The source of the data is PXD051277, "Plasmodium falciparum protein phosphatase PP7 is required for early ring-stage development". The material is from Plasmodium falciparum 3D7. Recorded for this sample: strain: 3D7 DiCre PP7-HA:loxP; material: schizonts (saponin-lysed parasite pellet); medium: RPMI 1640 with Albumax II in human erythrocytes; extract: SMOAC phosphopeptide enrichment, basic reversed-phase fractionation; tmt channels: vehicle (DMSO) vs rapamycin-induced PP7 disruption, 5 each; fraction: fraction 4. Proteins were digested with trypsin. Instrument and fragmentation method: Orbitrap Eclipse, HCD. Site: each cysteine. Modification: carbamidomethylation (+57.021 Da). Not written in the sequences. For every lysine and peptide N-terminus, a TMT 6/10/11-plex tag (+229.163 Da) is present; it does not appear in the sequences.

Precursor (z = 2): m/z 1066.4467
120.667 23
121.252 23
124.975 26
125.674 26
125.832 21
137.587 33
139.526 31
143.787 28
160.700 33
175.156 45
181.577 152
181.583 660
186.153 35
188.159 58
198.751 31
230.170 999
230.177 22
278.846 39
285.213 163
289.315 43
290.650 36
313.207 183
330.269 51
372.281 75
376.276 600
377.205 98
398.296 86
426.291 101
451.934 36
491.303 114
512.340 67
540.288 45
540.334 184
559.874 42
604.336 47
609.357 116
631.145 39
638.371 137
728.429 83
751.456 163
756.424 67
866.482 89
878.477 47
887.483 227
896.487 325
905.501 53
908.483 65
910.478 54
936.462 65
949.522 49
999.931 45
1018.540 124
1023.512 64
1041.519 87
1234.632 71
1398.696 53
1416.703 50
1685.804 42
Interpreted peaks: 376.276 y1+ +K, 491.303 y2+ +D, 638.371 y3+ +F, 751.456 y4+ +I, 866.482 y5+ +D, 377.205 b1+ +M[Oxidation], 604.336 b3+ +LN, 949.522 y6-H3PO4+, 426.291 b2-CH4SO+, 540.334 b3-CH4SO+, 230.170 cleaved tag
Assignment: M[Oxidation]LNS[Phospho]FS[Phospho]T[Phospho]DIFDK (confidence 95%)
Modified residues: oxidation on M1, phosphorylation on S4, phosphorylation on S6 and phosphorylation on T7 | Formula: C79[13C]8H139N16[15N]2O35P3S | Calculated mass: 2130.8793 Da | Error: -0.2 ppm | Matched intensity: 41% | Protein's organism: Plasmodium falciparum | Order not shown by the fragments: L2-N3, S4-T7